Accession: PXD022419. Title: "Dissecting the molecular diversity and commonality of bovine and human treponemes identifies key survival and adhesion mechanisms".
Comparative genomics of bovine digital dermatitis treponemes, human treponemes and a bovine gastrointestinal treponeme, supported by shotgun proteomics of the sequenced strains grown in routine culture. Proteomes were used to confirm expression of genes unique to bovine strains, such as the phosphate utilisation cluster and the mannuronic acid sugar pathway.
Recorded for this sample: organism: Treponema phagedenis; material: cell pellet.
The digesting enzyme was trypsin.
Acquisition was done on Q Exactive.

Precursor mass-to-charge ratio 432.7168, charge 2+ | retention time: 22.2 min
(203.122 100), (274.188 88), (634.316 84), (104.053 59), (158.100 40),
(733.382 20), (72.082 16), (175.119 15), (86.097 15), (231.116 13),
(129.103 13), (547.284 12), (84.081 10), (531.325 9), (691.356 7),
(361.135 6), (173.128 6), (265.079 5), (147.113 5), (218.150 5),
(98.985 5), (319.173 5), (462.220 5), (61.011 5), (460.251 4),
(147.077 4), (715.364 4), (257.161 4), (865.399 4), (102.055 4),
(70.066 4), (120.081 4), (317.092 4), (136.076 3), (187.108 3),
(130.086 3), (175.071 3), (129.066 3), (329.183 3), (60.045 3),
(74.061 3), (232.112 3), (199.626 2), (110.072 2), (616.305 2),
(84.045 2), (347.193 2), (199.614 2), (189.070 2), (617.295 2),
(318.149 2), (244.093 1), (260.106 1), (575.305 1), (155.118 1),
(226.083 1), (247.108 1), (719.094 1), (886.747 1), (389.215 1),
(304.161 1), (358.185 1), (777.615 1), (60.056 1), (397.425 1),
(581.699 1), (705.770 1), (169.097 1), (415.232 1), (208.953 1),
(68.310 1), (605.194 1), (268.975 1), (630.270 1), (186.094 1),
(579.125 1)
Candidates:
* MVSSADVR 99%
Modified residues: none; Molecular formula: C34H61N11O13S; Intensity explained: 67%; Backbone bonds with an ion: 7 of 7; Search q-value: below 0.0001; Protein: Molybdate ABC transporter substrate-binding protein (yvgL, A0A0B7GW14); Neutral mass: 863.419 Da
Assigned peaks:
imm. S 60.045
imm. V 72.082
imm. M 104.053
SS-CO internal 147.077
VS-H2O internal 169.097
SS internal 175.071
y1 175.119
VS internal 187.108
a2 203.122
b2 231.116
y2-NH3 257.161
y2 274.188
b3 318.149
SSAD internal 361.135
y3 389.215
y4 460.251
y5 547.284
y6-H2O 616.305
y6-NH3 617.295
y6 634.316
y7 733.382